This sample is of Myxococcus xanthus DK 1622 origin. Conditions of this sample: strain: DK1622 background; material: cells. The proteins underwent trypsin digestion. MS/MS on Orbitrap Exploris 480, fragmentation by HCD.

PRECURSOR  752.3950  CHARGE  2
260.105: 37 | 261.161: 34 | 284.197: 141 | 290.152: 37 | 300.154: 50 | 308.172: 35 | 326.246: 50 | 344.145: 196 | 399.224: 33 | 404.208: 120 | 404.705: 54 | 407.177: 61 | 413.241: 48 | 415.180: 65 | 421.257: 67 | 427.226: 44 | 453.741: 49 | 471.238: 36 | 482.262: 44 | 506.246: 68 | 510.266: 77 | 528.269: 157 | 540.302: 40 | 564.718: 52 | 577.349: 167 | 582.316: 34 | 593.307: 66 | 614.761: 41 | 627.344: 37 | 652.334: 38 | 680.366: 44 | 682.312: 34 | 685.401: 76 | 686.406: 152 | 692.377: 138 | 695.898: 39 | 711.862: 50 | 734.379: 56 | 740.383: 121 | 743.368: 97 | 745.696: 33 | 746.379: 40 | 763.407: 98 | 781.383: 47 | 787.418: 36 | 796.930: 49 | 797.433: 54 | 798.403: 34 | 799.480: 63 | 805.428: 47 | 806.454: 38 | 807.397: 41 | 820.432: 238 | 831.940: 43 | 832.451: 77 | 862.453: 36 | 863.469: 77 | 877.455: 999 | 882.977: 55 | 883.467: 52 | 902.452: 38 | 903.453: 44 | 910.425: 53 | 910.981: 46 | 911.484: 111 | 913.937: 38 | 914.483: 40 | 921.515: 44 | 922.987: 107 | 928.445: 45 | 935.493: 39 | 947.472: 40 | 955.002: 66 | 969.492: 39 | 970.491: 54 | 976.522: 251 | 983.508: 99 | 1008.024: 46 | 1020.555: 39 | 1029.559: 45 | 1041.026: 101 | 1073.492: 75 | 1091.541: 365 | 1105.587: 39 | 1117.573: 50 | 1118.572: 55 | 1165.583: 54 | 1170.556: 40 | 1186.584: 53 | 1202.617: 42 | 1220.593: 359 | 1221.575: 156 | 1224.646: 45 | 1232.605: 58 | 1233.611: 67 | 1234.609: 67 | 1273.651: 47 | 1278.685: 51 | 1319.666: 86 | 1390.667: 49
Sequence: LAVEDVGGAN[Deamidated]GVFVR
Probability correct: 0.99
Mods: deamidation on N10; Formula: C66H106N18O22; Calculated monoisotopic mass: 1502.7729 Da; Error: +1.7 ppm; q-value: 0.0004; Source protein: FHA domain protein (MXAN_3201, Q1D7H1); Taxon: Myxococcus xanthus
Interpreted peaks: b3 284.197; int. AVE 300.154; int. VED 344.145; b4 413.241; y3 421.257; b5 528.269; y5 577.349; b6 627.344; y6 692.377; y7-NH3 746.379; y7 763.407; y8 820.432; y9 877.455; b10-NH3 910.425; y10 976.522; y11 1091.541; y12 1220.593; y13 1319.666